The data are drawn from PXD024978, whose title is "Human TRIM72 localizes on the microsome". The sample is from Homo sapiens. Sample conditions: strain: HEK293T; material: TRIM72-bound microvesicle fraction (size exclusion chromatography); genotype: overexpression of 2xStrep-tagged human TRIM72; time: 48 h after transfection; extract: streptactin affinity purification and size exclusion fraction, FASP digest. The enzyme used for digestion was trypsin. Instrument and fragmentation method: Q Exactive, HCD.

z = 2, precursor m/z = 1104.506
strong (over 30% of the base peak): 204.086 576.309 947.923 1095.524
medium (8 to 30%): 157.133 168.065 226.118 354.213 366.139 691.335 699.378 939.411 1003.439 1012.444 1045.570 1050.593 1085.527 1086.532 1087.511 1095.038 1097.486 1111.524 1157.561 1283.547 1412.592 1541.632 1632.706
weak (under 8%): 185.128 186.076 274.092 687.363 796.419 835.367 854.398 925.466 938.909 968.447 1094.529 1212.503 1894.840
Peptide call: AIEPQKEEADENYN(+0.98)SVNTR (prob. 0.99)
Chemical formula: C91H142N26O38 | Monoisotopic mass: 2206.9978 Da | Explained intensity: 62% | Cleavages seen: 12 of 18 | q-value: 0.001 | Taxon: Homo sapiens | Order not fixed by the main ion series: A1-I2, P4-Q5, S15-R19
Labelled peaks:
576.309,y5
691.335,y6
854.398,y7
968.447,y8
1097.486,y9
1212.503,y10
1283.547,y11
1412.592,y12
1541.632,y13
835.367,y14++
1894.840,y16
947.923,y16++
1012.444,y17++
185.128,b2
796.419,b7
925.466,b8
1111.524,b10
1632.706,b14
938.909,y16-H2O++
939.411,y16-NH3++
1003.439,y17-H2O++
157.133,a2
226.118,PQ internal
354.213,PQK internal